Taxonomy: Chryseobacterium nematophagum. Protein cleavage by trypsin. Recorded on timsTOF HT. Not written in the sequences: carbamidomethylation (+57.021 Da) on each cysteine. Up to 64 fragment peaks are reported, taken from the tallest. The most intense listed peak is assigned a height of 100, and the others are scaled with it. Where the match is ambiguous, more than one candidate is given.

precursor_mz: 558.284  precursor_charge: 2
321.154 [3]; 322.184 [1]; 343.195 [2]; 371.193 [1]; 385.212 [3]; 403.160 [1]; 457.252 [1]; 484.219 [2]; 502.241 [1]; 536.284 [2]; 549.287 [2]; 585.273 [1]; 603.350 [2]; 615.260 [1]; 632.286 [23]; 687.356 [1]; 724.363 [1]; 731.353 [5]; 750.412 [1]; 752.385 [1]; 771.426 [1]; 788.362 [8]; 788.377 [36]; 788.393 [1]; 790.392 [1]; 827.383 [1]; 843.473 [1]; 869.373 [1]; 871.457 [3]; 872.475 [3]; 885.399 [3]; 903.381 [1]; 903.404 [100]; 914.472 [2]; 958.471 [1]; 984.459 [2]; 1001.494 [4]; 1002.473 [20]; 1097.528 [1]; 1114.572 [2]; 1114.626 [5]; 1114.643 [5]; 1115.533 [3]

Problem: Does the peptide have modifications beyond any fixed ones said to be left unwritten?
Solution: No, none to report.

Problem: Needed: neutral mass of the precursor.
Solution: Computed: 1114.553 Da. Method: (m/z − 1.00728) × 2.

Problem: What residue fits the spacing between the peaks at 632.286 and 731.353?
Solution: It works out to 99.067, which fits valine (V) (residue mass 99.068).

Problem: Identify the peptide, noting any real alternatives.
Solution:
1. IVDGVMYYR [99%]

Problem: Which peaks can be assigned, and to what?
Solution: 321.154 -> y2-NH3, 371.193 -> VDGV internal, 385.212 -> b4, 484.219 -> y3-NH3, 615.260 -> y4-NH3, 632.286 -> y4, 731.353 -> y5, 788.377 -> y6, 885.399 -> y7-H2O, 903.404 -> y7, 984.459 -> y8-H2O, 1002.473 -> y8

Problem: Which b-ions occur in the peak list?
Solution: b4.

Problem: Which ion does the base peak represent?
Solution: The annotation at m/z 903.404 is y7, which stands for the last 7 residues (DGVMYYR), charge 1+.